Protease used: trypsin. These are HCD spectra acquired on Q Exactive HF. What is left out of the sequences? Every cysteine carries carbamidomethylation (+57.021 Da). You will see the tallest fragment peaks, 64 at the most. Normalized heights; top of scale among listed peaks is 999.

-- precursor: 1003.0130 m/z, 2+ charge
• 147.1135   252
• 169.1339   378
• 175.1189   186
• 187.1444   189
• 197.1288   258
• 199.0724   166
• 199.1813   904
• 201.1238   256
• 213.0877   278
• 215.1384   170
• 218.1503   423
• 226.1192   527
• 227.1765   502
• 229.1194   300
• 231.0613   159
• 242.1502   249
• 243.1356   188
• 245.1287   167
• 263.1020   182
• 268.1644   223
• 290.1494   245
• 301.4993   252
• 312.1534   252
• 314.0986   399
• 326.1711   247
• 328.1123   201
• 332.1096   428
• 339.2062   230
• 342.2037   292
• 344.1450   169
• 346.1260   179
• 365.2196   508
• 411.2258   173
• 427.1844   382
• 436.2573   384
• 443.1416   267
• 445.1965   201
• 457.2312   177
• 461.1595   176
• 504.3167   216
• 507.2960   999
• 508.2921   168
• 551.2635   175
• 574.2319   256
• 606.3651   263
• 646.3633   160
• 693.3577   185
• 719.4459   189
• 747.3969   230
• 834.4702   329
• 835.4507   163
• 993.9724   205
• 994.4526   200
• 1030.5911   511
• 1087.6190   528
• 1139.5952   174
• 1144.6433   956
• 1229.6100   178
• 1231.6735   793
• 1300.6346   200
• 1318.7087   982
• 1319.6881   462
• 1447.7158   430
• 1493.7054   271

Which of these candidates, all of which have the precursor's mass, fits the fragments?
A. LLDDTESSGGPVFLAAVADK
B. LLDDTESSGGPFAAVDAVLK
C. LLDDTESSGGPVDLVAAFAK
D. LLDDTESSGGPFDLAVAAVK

LLDDTESSGGPVDLVAAFAK, listed as C.

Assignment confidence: 0.99
Assigned peaks:
y1: 147.1135
internal-PV-CO: 169.1339
internal-PV: 197.1288
a2: 199.1813
y2-NH3: 201.1238
y2: 218.1503
b2: 227.1765
internal-LD: 229.1194
internal-DD: 231.0613
internal-VAA: 242.1502
internal-AAF: 290.1494
internal-DDT-H2O: 314.0986
internal-DDT: 332.1096
b3: 342.2037
internal-LDD: 344.1450
internal-DTE: 346.1260
y3: 365.2196
y4: 436.2573
internal-LDDT: 445.1965
b4: 457.2312
y5: 507.2960
y6: 606.3651
y7: 719.4459
y8: 834.4702
y10: 1030.5911
y11: 1087.6190
y12: 1144.6433
y13: 1231.6735
y14: 1318.7087